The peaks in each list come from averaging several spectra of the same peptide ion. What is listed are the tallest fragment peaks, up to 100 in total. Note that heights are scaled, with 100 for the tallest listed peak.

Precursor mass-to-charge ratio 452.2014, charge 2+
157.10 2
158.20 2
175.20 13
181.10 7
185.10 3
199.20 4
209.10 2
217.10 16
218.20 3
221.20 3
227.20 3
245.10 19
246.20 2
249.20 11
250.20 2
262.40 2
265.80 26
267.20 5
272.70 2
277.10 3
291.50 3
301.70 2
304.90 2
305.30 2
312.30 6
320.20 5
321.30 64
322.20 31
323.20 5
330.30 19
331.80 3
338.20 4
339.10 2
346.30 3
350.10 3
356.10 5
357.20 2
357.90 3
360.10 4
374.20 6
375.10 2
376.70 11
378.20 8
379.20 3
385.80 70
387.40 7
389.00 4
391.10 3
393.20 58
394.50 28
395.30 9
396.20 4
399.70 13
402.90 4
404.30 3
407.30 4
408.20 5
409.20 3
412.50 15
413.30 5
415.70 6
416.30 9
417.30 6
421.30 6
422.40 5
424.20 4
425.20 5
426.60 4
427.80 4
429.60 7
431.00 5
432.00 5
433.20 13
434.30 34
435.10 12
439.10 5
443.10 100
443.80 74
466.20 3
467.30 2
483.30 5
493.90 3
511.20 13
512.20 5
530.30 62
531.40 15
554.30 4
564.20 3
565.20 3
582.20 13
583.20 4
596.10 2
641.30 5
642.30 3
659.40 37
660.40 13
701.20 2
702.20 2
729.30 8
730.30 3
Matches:
* DEEHAFR: near certain
Theoretical neutral mass: 902.3882 Da
Share of listed intensity explained: 41%
Source protein: Small ribosomal subunit protein eS1B (rps102, O94438)
Position in protein: 76-82
Fragment annotation: 157.10: y1-H2O+ | 175.20: y1+ | 217.10: a2+ | 245.10: b2+ | 265.80: y4++ | 330.30: y5++ | 356.10: b3-H2O+ | 374.20: b3+ | 375.10: b3+ isotope | 393.20: y3+ | 443.10: prec-H2O++ | 511.20: b4+ | 512.20: b4+ isotope | 530.30: y4+ | 531.40: y4+ isotope | 564.20: b5-H2O+ | 582.20: b5+ | 583.20: b5+ isotope | 641.30: y5-H2O+ | 659.40: y5+ | 660.40: y5+ isotope | 729.30: b6+ | 730.30: b6+ isotope

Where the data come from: Derived from Schizosaccharomyces pombe. Fragmentation: CID. The fragment scans are low resolution (about ±0.5 m/z).